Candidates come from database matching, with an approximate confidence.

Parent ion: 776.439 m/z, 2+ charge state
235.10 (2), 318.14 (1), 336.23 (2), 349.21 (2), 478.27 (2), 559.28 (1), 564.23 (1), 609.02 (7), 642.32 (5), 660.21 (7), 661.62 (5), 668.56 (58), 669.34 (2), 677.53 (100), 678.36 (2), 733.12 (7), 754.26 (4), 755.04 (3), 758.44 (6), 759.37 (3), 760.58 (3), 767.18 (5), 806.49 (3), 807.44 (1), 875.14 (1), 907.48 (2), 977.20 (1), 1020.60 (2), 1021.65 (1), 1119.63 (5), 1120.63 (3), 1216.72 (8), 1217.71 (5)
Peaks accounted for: 806.49 y8 | 907.48 y9 | 1020.60 y10 | 1119.63 y11 | 1216.72 y12 | 609.02 y12^2+ | 677.53 y13^2+ | 668.56 y13-18^2+ | 318.14 b3-18 | 807.44 y8 isotope | 1021.65 y10 isotope | 1120.63 y11 isotope | 1217.71 y12 isotope
First choice: TPHPVLTPVAANQAK(+8.01) - 0.90
Mods: a heavy SILAC label on K15; Calculated mass: 1550.8660 Da; Backbone bonds with an ion: 6 of 14; Source protein: Nuclear pore complex protein Nup214 (NUP214, P35658); Taxon: Homo sapiens; Measured neutral mass: 1550.863 Da

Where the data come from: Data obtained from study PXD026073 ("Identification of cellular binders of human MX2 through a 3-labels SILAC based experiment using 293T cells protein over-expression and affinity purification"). Source organism: Homo sapiens. Sample conditions: strain: 293T; material: cell lysate; extract: streptavidin affinity purification. Protease for the digest: trypsin. MS used: LTQ Orbitrap Velos. Fragments were measured at unit resolution, so match them within 0.5 m/z.